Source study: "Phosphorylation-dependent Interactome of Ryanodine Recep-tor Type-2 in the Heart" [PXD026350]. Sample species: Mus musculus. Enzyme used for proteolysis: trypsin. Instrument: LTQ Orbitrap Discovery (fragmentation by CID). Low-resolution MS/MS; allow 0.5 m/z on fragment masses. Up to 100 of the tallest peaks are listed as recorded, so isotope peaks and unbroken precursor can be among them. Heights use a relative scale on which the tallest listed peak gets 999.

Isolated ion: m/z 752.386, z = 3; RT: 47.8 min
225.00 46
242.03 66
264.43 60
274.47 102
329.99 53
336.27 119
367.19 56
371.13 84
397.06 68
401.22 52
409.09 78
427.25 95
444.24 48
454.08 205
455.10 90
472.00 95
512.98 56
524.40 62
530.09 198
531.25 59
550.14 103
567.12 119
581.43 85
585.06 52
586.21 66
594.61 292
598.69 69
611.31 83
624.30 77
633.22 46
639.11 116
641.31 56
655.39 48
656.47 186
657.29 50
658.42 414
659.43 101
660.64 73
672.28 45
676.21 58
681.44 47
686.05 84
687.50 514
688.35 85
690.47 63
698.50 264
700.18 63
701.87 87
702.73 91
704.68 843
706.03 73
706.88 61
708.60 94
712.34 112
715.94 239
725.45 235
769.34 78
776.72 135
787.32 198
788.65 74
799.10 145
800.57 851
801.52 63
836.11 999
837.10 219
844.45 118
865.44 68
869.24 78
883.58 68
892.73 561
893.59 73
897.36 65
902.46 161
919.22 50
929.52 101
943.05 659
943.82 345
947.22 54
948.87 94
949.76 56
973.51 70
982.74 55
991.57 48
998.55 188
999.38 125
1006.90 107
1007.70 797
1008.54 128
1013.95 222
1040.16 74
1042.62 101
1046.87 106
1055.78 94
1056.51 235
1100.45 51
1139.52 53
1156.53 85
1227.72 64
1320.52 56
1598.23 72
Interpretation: [+57.0215]-SPETIALIWERDEPGTEVR
Estimated probability: 75%
Neutral mass: 2254.136 Da
Peak identities: 242.03 [b2], 274.47 [y2], 371.13 [b3], 530.09 [y9^2+], 594.61 [y10^2+], 641.31 [y6-NH3], 656.47 [b6], 657.29 [b6 M+1], 658.42 [y6], 659.43 [y6 M+1], 687.50 [y11^2+], 704.68 [y18^3+], 787.32 [y7], 800.57 [y13^2+], 836.11 [y14^2+], 892.73 [y15^2+], 902.46 [y8], 943.05 [y16^2+], 991.57 [b17^2+], 998.55 [y17-H2O^2+], 1007.70 [y17^2+], 1056.51 [y18^2+]